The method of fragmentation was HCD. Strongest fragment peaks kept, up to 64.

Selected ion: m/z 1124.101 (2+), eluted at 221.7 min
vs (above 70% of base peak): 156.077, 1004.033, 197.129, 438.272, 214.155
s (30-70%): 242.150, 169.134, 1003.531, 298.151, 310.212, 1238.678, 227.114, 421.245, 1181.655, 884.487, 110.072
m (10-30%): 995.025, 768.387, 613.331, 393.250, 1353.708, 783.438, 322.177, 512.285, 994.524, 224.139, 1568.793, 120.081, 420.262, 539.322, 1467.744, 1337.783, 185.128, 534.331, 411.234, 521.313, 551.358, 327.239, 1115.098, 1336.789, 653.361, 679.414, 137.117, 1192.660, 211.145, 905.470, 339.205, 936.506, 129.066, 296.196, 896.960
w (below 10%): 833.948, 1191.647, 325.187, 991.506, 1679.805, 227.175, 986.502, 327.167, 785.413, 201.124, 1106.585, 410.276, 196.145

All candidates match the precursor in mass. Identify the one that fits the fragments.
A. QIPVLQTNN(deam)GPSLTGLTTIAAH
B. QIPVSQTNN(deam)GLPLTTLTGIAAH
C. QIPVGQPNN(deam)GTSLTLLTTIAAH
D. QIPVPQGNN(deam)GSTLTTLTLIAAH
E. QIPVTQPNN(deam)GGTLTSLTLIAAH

Answer: A

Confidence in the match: 99%
Peak identities: 110.072 is Imm-H | 156.077 is y(1) | 169.134 is internal PV-CO | 185.128 is internal IA | 197.129 is internal PV | 201.124 is internal SL | 211.145 is internal IP | 214.155 is a(2) | 224.139 is b(2)-H2O | 227.114 is y(2) | 242.150 is b(2) | 298.151 is y(3) | 310.212 is internal IPV | 322.177 is b(3)-NH3 | 339.205 is b(3) | 410.276 is a(4) | 411.234 is y(4) | 420.262 is b(4)-H2O | 421.245 is b(4)-NH3 | 438.272 is b(4) | 512.285 is y(5) | 534.331 is b(5)-NH3 | 539.322 is internal PVLQT | 551.358 is b(5) | 613.331 is y(6) | 653.361 is internal PVLQTN | 679.414 is b(6) | 783.438 is y(8) | 884.487 is y(9) | 896.960 is y(18)-NH3^2+ | 905.470 is y(18)^2+ | 994.524 is y(20)-H2O^2+ | 995.025 is y(20)-NH3^2+ | 1003.531 is y(20)^2+ | 1004.033 is y(20)^2+ M+1 | 1115.098 is parent-H2O^2+ | 1181.655 is y(12) | 1238.678 is y(13) | 1353.708 is y(14) | 1467.744 is y(15) | 1568.793 is y(16)